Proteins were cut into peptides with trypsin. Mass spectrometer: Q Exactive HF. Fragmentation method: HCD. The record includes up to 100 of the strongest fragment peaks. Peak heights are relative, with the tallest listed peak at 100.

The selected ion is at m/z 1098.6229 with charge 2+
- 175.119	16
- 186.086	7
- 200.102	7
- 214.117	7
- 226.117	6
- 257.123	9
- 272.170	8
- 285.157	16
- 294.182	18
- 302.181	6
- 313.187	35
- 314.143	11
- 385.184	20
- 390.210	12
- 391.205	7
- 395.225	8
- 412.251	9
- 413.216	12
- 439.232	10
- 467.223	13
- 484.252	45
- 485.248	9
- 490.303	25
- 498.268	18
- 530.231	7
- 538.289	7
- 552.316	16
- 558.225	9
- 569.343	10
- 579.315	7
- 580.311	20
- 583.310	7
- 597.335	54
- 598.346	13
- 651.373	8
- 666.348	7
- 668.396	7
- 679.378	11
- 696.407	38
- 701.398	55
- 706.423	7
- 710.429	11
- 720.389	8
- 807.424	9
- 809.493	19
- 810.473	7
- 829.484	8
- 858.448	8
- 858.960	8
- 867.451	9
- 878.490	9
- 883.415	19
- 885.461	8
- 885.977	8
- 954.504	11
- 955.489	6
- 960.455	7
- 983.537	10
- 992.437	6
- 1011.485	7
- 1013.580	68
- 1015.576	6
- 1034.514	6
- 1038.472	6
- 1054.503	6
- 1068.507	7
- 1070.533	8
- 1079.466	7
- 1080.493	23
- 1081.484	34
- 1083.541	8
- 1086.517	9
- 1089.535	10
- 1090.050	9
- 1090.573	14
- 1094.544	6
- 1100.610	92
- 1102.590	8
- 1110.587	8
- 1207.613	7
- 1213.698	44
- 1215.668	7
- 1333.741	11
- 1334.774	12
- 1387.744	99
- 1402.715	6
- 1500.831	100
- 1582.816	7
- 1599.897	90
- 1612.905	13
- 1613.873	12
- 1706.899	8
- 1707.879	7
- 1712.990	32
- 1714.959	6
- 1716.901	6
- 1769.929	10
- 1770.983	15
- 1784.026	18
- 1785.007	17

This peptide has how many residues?
Its length is 20 residues.

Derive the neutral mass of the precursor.
From (m/z − 1.00728) × 2 we get 2195.231 Da.

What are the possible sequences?
* VGQQAIVLC(+71.04)ISPSKPNPVFK (prob. 99%)

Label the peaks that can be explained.
186.086: internal-GQ; 200.102: internal-QA; 257.123: internal-QQ; 285.157: b3; 294.182: y2; 313.187: internal-QAI; 385.184: internal-GQQA; 413.216: b4; 467.223: b5-NH3; 484.252: b5; 490.303: y4; 569.343: a6; 580.311: b6-NH3; 597.335: b6; 598.346: y11-H2O++; 679.378: b7-NH3; 696.407: b7; 701.398: y6; 809.493: b8; 829.484: y7; 983.537: b9; 1013.580: y9; 1100.610: y10; 1213.698: y11; 1387.744: y12; 1500.831: y13; 1599.897: y14; 1712.990: y15; 1784.026: y16

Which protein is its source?
Nuclear respiratory factor 1 (NRF1, Q16656), residues 126 to 145.

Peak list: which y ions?
y2, y4, y6, y7, y9, y10, y11, y12, y13, y14, y15 and y16.